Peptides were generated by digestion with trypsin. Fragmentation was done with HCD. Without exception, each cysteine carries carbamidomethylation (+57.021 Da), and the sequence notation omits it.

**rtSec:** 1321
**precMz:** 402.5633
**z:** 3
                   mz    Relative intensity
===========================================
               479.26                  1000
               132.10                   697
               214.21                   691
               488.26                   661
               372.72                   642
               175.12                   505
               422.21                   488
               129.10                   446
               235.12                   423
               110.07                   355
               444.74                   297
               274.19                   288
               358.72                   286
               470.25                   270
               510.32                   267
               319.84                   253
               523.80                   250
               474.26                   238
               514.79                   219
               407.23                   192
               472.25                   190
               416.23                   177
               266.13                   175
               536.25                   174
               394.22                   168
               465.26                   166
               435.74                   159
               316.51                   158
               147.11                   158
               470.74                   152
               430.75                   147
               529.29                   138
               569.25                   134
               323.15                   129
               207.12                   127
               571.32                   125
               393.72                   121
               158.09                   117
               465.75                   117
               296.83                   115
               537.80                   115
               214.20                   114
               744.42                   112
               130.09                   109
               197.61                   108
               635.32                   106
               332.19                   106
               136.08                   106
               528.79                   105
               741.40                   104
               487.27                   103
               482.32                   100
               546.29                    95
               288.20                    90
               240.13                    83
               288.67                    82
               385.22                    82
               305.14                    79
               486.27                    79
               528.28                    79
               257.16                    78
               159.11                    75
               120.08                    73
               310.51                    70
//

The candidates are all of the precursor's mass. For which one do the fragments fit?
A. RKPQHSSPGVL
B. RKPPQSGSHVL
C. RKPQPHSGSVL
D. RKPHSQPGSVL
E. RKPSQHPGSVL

C, namely RKPQPHSGSVL. How many b and y ions does each candidate match? 4 for A, 3 for B, 8 for C, 5 for D and 5 for E.

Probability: 98%
Assignments: 110.07 imm H, 132.10 y1, 372.72 b6^2, 407.23 b7-18^2, 416.23 b7^2, 435.74 b8-18^2, 444.74 b8^2, 479.26 b9-18^2, 482.32 a4, 488.26 b9^2, 510.32 b4, 528.79 b10-18^2, 529.29 b10-17^2, 537.80 b10^2, 744.42 b6